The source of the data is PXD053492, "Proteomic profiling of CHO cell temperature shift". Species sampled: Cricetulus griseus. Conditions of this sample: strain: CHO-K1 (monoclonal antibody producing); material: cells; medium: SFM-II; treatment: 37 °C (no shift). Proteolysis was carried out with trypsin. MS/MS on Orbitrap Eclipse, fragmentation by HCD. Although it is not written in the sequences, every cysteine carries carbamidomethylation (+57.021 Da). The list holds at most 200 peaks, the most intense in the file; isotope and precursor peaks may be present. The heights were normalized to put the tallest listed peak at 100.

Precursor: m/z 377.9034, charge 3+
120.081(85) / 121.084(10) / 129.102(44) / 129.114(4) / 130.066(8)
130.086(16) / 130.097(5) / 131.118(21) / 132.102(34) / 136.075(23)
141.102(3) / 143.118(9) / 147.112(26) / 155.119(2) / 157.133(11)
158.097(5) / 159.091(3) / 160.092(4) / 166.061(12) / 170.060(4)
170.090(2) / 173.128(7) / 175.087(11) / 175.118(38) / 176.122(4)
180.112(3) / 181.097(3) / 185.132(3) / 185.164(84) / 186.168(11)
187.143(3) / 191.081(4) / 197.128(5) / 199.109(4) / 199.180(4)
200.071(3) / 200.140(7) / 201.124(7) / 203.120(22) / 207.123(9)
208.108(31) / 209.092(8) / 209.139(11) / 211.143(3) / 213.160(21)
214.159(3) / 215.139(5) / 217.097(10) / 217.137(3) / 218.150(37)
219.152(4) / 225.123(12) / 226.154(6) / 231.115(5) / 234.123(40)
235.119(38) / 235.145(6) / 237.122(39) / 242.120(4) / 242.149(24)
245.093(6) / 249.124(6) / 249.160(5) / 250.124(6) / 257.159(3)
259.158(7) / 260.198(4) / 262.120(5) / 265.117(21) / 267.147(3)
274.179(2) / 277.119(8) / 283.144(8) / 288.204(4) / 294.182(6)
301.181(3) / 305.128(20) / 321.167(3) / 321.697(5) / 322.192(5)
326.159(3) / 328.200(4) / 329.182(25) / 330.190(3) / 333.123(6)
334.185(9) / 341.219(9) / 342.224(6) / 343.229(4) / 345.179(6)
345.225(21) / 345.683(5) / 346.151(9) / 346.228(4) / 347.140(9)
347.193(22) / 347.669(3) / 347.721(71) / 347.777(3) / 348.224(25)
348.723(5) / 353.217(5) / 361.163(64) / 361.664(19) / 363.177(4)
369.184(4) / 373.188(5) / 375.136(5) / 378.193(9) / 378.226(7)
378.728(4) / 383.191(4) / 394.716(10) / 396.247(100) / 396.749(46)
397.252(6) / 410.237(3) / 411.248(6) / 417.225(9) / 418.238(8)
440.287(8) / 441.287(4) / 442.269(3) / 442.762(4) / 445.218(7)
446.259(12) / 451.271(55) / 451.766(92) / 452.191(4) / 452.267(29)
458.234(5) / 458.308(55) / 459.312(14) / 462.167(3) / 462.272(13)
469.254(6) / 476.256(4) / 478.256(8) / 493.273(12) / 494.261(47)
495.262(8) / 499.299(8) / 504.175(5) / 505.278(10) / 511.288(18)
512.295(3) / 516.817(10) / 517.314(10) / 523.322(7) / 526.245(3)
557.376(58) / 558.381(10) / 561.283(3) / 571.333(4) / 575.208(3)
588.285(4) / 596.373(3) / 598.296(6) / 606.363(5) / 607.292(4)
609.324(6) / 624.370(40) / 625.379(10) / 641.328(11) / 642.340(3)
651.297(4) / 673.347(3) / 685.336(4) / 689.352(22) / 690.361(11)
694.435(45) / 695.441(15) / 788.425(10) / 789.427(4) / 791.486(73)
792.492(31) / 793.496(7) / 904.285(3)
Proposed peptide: VLQPHVIAVR
Probability correct: 99%
Molecular formula: C52H90N16O12
Bonds covered: 8 of 9
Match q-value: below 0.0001
Measured neutral mass: 1130.688 Da
Peak identities:
- 396.247: y(7)(2+)
- 451.766: y(8)-17(2+)
- 185.164: a(2)
- 791.486: y(7)
- 347.721: y(6)(2+)
- 557.376: y(5)
- 458.308: y(4)
- 396.749: y(7)(2+) isotope
- 694.435: y(6)
- 175.118: y(1)
- 792.492: y(7) isotope
- 452.267: y(8)-17(2+) isotope
- 348.224: y(6)(2+) isotope
- 213.160: b(2)
- 345.225: y(3)
- 695.441: y(6) isotope
- 459.312: y(4) isotope
- 186.168: a(2) isotope
- 558.381: y(5) isotope
- 516.817: y(9)(2+)
- 517.314: y(9)(2+) isotope
- 341.219: b(3)
- 334.185: PHV internal
- 793.496: y(7) 2nd isotope
- 397.252: y(7)(2+) 2nd isotope
- 348.723: y(6)(2+) 2nd isotope
- 346.228: y(3) isotope
- 129.114: imm. R
- 363.177: QPH internal
- 328.200: y(3)-17
- 176.122: y(1) isotope
- 257.159: y(2)-17